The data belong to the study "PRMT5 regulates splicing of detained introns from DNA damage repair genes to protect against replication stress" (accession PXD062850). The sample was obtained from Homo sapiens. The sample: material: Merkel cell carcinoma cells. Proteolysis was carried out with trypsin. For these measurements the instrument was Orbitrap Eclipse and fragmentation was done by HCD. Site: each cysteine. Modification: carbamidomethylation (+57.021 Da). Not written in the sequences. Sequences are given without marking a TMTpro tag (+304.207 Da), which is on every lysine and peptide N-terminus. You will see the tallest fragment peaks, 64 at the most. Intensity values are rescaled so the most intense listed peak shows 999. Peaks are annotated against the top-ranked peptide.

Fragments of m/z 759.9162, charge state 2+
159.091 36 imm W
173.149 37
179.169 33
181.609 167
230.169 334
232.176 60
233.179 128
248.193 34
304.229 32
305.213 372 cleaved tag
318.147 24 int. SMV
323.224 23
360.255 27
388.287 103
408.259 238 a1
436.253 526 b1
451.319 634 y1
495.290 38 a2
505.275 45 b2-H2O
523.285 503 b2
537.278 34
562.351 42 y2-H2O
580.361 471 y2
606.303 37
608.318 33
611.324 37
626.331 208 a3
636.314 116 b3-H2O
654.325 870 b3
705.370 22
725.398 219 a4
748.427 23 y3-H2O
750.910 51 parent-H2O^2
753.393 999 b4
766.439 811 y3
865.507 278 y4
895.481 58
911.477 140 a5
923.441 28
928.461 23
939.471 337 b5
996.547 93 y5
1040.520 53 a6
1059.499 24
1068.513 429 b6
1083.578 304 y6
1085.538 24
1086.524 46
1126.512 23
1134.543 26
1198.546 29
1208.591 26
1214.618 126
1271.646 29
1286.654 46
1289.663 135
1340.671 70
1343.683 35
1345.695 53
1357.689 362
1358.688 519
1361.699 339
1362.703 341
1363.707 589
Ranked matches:
  MSMVWEK 99%
Modifications: only the fixed ones
Calculated mass: 1517.8231 Da
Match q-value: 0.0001
Protein match: Dihydropyrimidinase-related protein 4 (DPYSL4, O14531)
Residues: 362-368
Species: Homo sapiens